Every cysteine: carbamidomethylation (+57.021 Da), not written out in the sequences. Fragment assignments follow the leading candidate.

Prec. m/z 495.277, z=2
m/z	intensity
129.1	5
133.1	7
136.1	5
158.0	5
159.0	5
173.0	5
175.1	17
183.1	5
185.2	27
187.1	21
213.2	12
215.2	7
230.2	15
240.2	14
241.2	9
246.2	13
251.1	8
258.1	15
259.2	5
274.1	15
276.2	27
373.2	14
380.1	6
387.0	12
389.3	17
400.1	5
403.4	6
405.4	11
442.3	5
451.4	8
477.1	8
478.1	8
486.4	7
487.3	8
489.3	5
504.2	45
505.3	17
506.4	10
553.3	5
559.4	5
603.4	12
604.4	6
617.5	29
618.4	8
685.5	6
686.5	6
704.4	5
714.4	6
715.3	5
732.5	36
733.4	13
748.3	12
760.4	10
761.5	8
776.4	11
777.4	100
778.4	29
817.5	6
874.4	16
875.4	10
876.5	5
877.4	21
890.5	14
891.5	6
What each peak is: y6 = 777.4, y4 = 504.2, y5 = 617.5, y6+i = 778.4, a2 = 185.2, y2 = 276.2, y6²⁺ = 389.3, y1 = 175.1, y4+i = 505.3, b3 = 373.2, y7 = 890.5, b2 = 213.2, y3 = 405.4, y5+i = 618.4, y7+i = 891.5, b6 = 714.4
Peptide: VLCLVETR
Confidence in the match: 0.99
Modified residues: only the fixed ones
Matched intensity: 46%
Species: Arabidopsis thaliana
Precursor neutral mass: 988.539 Da
Order not fixed by the main ion series: none

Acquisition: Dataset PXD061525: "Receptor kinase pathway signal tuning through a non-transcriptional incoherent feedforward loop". Organism: Arabidopsis thaliana. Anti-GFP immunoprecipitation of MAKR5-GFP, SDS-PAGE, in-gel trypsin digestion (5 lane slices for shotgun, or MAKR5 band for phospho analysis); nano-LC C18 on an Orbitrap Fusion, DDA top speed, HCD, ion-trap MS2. Experimental condition: treatment: CLE45 peptide; material: roots; dose: 20 nM; time: 3 h treatment; extract: anti-GFP immunoprecipitate, gel lane 15-250 kDa. The sample was digested using trypsin. The mass spectrometer used for acquisition was Orbitrap Fusion. Fragment tolerance: 0.5 m/z.